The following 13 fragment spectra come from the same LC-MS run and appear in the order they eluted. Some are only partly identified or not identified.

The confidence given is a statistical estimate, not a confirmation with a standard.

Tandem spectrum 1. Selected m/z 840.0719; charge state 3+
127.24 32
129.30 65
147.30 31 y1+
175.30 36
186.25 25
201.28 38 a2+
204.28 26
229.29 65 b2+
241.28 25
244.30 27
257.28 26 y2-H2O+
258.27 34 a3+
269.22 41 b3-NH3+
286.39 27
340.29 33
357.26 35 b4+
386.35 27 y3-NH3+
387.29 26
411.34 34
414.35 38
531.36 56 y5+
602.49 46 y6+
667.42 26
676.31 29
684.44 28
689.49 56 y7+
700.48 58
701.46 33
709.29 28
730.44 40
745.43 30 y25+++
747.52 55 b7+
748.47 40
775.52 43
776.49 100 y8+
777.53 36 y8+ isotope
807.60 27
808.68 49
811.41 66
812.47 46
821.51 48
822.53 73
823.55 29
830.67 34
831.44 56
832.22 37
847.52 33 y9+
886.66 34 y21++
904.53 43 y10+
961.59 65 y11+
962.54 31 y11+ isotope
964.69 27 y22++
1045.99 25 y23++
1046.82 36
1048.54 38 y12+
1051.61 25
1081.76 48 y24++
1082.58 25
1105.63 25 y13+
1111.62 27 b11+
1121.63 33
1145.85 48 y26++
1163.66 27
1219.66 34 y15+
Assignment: [+57.0215]-NGGAAYRPPVASTGGGSGGASSAGAQQK (0.35) / another sequence or form (0.65)

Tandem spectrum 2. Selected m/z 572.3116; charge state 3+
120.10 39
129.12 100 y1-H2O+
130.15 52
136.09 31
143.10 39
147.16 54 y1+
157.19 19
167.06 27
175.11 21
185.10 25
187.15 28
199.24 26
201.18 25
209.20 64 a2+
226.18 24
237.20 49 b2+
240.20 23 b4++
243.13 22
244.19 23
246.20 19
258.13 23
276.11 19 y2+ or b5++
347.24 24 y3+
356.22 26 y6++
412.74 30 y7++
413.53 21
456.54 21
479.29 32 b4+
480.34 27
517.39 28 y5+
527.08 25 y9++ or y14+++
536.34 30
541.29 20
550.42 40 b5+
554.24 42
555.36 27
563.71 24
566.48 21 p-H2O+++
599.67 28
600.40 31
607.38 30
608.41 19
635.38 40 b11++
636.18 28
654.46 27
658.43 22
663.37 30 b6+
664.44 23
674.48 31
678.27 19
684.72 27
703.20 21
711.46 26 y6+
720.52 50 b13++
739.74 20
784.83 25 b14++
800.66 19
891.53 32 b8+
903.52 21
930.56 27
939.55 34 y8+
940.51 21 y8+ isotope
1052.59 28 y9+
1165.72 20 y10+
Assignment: HVNQALIDLH[+57.0215]AVAEK (0.75) / another sequence or form (0.25)

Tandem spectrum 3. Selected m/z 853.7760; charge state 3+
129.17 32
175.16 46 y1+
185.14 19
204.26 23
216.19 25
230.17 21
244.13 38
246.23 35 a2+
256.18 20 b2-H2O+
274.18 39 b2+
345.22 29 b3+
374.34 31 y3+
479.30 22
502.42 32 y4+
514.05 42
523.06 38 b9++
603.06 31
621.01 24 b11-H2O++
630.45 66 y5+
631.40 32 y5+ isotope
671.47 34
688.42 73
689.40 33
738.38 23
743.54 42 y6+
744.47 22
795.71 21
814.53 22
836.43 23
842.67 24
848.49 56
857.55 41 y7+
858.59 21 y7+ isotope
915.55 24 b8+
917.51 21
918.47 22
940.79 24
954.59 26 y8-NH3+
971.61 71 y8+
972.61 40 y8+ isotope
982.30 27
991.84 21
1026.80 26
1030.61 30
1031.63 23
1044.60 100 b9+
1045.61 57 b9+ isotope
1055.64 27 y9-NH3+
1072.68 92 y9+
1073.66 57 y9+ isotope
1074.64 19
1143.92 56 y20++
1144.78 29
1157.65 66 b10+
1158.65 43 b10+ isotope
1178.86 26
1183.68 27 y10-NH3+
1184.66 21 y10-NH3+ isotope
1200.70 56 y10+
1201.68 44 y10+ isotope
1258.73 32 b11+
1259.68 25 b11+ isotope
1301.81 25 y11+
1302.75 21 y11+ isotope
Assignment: [+57.0215]-SEAVDRVTELTTQTNNLQQAKR (0.35) / SE[+57.0215]AVDRVTELTTQTNNLQQAKR (0.30) / another sequence or form (0.35)
Too few site-determining ions to place the modification firmly.

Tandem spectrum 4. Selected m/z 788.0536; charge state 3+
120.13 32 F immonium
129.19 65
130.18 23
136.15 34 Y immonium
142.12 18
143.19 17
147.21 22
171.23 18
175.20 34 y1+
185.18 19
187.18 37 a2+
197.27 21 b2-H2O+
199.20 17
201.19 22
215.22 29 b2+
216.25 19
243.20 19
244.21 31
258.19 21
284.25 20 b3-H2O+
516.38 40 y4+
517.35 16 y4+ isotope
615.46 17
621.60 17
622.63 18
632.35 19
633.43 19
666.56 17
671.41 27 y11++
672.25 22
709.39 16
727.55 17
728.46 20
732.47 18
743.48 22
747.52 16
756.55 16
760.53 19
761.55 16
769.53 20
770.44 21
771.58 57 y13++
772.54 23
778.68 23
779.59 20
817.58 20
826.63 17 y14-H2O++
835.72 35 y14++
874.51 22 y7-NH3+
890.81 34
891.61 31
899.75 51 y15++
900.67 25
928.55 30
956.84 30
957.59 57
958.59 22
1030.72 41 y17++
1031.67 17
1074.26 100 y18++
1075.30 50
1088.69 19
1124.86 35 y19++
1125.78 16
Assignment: LTSFDQQSIVYTSPYDQGRR isolated at M+1 (0.98)
Formula: C103H157N29O35
Explained intensity: 38%
Bonds covered: 9 of 19

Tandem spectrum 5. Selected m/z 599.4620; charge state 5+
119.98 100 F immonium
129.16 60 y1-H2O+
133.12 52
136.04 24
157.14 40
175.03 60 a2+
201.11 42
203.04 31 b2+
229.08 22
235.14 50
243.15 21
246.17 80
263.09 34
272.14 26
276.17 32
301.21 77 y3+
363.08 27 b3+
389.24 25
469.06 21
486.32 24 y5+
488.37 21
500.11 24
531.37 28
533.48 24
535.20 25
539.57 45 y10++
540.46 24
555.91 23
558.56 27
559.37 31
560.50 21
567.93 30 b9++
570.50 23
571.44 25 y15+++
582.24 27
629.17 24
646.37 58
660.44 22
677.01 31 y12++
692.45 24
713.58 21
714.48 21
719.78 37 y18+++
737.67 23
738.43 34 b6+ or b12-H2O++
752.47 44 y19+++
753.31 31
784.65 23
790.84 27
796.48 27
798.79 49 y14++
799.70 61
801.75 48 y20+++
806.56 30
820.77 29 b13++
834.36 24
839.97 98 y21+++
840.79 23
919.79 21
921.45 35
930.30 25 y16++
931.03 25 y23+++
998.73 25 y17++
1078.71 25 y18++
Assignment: SDC[+57.0215]IDFVC[+57.0215]HFDPFDC[+57.0215]PHKTQGQPGK isolated at M+1 (0.99)
Formula: C129H186N36O41S3
Explained intensity: 43%
Bonds covered: 14 of 24

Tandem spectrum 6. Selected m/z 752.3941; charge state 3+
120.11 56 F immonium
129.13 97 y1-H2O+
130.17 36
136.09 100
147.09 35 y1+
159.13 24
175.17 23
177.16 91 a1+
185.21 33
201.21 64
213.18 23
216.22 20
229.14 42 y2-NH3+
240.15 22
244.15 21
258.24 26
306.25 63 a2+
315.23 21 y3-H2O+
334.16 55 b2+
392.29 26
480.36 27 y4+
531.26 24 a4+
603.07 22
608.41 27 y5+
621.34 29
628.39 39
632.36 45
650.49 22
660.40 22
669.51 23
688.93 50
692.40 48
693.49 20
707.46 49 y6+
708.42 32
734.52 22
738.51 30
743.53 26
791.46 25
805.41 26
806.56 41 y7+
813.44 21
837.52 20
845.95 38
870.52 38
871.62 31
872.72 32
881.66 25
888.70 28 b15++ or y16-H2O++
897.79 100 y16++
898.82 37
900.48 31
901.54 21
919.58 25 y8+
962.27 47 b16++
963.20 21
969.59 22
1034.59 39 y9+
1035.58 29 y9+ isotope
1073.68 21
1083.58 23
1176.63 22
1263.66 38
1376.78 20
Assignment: [+57.0215]-FEKPFSNEGKDLVVQFSVK (0.65) / another sequence or form (0.35)

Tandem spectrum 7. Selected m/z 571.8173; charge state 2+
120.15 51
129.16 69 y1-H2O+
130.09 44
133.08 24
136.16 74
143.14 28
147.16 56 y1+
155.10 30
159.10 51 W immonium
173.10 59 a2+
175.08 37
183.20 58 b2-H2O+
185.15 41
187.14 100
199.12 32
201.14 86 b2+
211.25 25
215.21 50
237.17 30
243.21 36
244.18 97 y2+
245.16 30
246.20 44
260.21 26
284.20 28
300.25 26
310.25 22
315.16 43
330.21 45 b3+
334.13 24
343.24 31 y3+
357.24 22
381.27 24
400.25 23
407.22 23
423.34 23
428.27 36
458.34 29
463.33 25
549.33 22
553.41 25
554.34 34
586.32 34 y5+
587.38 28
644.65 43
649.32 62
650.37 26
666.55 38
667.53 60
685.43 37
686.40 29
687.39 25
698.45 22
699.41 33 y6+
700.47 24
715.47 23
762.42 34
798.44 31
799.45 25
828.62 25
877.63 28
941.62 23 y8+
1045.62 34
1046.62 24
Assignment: AEEILGWVPK isolated at M+1 (0.99)
Formula: C54H84N12O15
Explained intensity: 27%
Bonds covered: 7 of 9

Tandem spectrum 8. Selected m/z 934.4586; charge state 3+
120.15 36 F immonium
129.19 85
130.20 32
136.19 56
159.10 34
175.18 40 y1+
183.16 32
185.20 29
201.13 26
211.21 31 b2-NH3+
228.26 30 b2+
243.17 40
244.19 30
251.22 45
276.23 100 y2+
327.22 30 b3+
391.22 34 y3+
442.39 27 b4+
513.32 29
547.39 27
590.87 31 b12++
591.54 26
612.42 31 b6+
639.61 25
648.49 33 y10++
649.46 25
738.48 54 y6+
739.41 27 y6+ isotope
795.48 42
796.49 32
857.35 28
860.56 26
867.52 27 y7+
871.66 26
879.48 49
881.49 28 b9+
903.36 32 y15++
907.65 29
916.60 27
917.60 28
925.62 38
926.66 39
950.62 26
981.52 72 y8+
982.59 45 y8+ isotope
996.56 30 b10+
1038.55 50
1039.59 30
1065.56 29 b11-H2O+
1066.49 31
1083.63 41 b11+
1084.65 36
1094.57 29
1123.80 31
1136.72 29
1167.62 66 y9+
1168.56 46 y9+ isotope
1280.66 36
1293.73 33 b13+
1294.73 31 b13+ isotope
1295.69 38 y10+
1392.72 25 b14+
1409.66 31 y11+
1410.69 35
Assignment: VKVDGLGPDDSPIVNQE[+57.0215]NEFTVDTR (0.55) / VKVDGLGPDDSPIVNQENE[+57.0215]FTVDTR (0.10) / VKVDGLGPDDSPIVNQENEFTVD[+57.0215]TR (0.05) / another sequence or form (0.30)
Too few site-determining ions to place the modification firmly.

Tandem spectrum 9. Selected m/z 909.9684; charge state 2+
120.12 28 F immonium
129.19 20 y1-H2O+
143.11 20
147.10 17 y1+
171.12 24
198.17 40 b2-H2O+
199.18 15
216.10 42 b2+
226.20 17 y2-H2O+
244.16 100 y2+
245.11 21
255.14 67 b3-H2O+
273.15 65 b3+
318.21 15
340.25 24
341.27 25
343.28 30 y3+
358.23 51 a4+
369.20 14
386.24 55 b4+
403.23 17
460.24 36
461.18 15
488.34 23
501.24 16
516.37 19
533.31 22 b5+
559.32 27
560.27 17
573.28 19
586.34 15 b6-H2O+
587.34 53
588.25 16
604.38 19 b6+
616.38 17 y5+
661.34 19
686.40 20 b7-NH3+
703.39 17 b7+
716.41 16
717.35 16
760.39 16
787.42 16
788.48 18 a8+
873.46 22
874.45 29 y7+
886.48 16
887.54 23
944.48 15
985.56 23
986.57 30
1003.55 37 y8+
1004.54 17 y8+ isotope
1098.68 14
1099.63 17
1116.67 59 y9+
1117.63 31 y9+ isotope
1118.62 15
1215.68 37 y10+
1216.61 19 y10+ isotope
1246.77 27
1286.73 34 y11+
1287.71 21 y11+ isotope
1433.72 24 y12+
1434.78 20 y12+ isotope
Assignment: [+57.0215]-GTGIFAVLEEEC[+57.0215]IVPK (0.50) / another sequence or form (0.50)

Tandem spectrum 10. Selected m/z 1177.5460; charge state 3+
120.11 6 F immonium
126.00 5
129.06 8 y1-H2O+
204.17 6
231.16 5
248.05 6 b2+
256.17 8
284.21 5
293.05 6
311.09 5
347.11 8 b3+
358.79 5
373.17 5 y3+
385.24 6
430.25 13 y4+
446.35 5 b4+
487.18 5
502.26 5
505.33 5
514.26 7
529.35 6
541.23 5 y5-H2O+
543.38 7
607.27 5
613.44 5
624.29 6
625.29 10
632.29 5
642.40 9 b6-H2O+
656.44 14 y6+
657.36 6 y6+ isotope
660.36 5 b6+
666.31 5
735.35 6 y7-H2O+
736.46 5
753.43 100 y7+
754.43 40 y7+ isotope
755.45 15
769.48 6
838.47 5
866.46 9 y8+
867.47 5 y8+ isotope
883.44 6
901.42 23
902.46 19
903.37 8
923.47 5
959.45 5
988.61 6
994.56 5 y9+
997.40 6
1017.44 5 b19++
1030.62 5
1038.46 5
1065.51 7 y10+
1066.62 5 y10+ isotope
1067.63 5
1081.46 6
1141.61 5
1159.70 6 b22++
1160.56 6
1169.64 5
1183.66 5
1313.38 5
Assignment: SC[+57.0215]VVTLITGAGDYYC[+57.0215]SGNDLGNFAQIPPEGPEK isolated at M+1 (0.90)
Formula: C153H233N39O53S2
Explained intensity: 50%
Bonds covered: 13 of 32

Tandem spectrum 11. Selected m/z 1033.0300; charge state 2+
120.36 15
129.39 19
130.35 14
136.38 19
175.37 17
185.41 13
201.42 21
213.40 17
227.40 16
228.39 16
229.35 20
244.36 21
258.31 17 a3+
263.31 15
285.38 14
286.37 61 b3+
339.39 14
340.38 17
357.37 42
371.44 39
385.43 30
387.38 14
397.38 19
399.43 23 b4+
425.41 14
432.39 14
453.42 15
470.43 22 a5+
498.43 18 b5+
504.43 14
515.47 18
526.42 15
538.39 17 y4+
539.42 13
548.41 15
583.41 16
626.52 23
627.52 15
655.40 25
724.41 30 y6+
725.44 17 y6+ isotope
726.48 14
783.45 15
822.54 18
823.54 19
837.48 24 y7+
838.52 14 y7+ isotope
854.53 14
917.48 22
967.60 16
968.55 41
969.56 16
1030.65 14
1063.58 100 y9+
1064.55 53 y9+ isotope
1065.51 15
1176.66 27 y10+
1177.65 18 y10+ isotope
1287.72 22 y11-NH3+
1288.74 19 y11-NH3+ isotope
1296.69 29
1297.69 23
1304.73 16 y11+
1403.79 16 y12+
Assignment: LGDIVYVQLPEIGEEFDK isolated at M+1 (0.99)
Formula: C95H146N20O31
Explained intensity: 37%
Bonds covered: 10 of 17

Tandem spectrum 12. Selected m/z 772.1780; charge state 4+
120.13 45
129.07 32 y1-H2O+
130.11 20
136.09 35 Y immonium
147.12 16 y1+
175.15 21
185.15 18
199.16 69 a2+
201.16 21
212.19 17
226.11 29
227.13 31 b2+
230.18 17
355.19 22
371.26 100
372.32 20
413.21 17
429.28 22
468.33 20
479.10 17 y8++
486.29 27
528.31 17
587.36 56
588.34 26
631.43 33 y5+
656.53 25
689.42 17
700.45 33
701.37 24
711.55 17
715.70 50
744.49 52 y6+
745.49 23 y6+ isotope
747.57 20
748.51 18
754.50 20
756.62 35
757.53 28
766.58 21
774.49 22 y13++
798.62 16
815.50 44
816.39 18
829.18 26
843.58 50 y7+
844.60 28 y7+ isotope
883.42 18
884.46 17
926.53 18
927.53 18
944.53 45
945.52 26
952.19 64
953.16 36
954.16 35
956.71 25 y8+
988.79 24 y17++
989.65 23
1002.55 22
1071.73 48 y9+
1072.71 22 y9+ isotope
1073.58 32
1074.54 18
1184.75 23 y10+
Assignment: LLPQELWTKPSEDVTYLDIVIEQVKK isolated at M+1 (0.90)
Formula: C143H230N32O43
Explained intensity: 30%
Bonds covered: 10 of 25

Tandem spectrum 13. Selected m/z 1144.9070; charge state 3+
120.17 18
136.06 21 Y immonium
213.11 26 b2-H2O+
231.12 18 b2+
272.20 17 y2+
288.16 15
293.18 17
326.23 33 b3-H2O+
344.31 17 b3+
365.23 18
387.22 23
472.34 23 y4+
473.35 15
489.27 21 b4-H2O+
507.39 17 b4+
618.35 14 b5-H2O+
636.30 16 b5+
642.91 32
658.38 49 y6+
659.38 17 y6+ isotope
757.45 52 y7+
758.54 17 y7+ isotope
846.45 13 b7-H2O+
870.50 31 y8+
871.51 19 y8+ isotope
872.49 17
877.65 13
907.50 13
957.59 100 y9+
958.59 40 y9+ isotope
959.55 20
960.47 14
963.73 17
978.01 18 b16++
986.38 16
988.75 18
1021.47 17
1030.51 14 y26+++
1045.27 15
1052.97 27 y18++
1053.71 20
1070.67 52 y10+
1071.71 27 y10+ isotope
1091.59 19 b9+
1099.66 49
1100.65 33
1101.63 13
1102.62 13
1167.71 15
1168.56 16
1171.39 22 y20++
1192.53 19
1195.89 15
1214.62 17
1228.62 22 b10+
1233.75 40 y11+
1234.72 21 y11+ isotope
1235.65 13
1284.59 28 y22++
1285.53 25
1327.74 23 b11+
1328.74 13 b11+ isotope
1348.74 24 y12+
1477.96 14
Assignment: ETLYELDVQHVKPEC[+57.0215]IEDYISLVGESLPR isolated at M+1 (0.99)
Formula: C152H239N37O51S
Explained intensity: 62%
Bonds covered: 18 of 28

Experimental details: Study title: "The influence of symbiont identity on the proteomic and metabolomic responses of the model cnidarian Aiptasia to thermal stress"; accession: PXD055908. Sample species: Exaiptasia diaphana. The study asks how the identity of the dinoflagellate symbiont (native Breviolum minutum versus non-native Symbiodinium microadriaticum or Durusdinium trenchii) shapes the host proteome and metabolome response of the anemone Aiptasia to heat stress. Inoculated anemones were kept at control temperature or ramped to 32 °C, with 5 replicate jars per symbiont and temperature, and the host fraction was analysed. Sample conditions: material: host tissue fraction (symbionts removed). The protein sample was treated with trypsin for digestion. The instrument in this experiment was Orbitrap Fusion Lumos; ions were fragmented by HCD. Fragment masses are of low resolution, good to about 0.5 m/z.